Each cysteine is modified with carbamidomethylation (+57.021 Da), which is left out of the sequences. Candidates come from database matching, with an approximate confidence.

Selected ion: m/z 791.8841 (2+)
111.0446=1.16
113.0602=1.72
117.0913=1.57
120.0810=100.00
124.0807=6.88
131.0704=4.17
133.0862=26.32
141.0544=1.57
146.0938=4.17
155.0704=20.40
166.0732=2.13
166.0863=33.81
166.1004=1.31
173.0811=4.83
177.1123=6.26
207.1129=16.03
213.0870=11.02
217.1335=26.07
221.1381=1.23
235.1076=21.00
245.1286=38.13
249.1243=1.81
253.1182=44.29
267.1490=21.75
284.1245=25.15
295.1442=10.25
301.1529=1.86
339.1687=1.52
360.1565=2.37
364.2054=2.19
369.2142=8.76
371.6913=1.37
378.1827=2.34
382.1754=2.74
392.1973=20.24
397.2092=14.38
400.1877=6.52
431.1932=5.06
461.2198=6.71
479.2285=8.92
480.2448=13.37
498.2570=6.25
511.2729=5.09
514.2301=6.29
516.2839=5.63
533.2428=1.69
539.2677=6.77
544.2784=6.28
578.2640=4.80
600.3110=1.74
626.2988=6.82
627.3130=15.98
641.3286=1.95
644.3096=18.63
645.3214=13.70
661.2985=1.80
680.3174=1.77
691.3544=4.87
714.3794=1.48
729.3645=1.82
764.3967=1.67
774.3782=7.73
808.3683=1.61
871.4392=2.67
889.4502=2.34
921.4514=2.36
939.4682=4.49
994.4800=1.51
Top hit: FFPDALTFPFFSF - very high, 99%
Mods: none; Formula: C84H103N13O18; Theoretical neutral mass: 1581.7544 Da; Matched intensity: 71%; Bonds covered: 8 of 12; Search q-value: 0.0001; Protein's organism: Solanum lycopersicum; Measured neutral mass: 1581.754 Da; Stretches of unproven order: D4-A5, T7-F8, P9-F10
Fragment annotation: 166.0863 -> y1, 253.1182 -> y2, 400.1877 -> y3, 644.3096 -> y5, 295.1442 -> b2, 392.1973 -> b3, 578.2640 -> b5, 691.3544 -> b6, 939.4682 -> b8, 235.1076 -> y2-H2O, 382.1754 -> y3-H2O, 626.2988 -> y5-H2O, 774.3782 -> b7-H2O, 921.4514 -> b8-H2O, 267.1490 -> a2, 364.2054 -> a3, 213.0870 -> int(PD), 217.1335 -> int(FP-CO), 245.1286 -> int(FP), 249.1243 -> int(TF), 284.1245 -> int(PDA), 360.1565 -> int(FPD), 397.2092 -> int(PDAL), 431.1932 -> int(FPDA), 479.2285 -> int(PFFS), 498.2570 -> int(PDALT), 539.2677 -> int(FPFF), 645.3214 -> int(PDALTF), 120.0810 -> immonium F

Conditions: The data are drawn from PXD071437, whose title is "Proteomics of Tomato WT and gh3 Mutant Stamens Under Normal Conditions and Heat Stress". The sample comes from Solanum lycopersicum. Sample conditions: strain: Micro-Tom; material: stamens from 10 mm floral buds. Digestion protease: trypsin. Instrument of acquisition: Q Exactive.